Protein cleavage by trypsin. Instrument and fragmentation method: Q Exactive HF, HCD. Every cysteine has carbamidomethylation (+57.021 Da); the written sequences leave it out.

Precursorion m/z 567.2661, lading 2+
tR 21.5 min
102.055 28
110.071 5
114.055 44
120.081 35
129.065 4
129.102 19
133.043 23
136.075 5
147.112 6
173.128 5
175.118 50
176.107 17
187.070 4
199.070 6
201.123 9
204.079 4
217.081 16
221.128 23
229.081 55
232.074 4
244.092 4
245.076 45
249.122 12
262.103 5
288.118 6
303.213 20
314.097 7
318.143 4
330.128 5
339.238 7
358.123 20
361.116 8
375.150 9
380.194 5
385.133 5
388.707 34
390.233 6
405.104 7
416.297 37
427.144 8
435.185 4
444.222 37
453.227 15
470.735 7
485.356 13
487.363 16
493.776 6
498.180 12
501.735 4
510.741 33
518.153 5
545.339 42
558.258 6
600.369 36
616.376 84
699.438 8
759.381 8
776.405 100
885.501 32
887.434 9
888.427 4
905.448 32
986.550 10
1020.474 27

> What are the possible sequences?
[Acetyl]-ADECAELKR
Est. probability: 0.99

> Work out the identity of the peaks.
102.055 = immonium E, 114.055 = b1, 133.043 = immonium C(cam), 175.118 = y1, 204.079 = internal-CA-CO, 217.081 = internal-DE-CO, 229.081 = b2, 232.074 = internal-CA, 245.076 = internal-DE, 303.213 = y2, 330.128 = a3, 358.123 = b3, 361.116 = internal-ECA, 380.194 = y6-NH3(2+), 388.707 = y6(2+), 405.104 = internal-DEC, 416.297 = y3, 444.222 = y7-H2O(2+), 453.227 = y7(2+), 501.735 = y8-H2O(2+), 510.741 = y8(2+), 518.153 = b4, 545.339 = y4, 558.258 = precursor-H2O(2+), 616.376 = y5, 759.381 = y6-NH3, 776.405 = y6, 887.434 = y7-H2O, 888.427 = y7-NH3, 905.448 = y7, 1020.474 = y8